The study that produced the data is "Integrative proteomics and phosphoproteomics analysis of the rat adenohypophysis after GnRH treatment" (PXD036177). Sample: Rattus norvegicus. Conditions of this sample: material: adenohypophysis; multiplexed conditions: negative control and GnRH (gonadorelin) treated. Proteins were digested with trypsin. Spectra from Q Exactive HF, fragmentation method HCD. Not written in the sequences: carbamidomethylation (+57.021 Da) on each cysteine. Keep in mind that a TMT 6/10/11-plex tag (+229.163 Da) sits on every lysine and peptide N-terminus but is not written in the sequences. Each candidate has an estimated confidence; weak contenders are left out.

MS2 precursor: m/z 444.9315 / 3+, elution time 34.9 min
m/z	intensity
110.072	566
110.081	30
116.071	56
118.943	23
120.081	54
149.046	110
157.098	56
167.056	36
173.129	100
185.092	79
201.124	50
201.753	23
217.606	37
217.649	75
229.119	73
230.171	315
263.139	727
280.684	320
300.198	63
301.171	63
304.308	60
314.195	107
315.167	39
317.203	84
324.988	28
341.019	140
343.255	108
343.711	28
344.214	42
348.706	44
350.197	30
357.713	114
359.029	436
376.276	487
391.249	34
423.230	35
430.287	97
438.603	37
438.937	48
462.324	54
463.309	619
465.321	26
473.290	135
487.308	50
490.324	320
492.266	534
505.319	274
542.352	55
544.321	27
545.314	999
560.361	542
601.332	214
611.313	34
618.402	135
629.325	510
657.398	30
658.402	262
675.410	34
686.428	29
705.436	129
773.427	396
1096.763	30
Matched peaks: 376.276 = y(1) +K | 463.309 = y(2) +S | 560.361 = y(3) +P | 280.684 = y(3)²⁺ | 317.203 = b(1) +S | 430.287 = b(2) +L | 545.314 = b(3) +D | 658.402 = b(4) +L | 773.427 = b(5) +D | 542.352 = y(3)-H2O | 230.171 = cleaved tag
Rank 1: SLDLDPSK (confidence 99%)
Share of listed intensity explained: 41% | From protein: 3-ketoacyl-CoA thiolase, mitochondrial (Acaa2, P13437)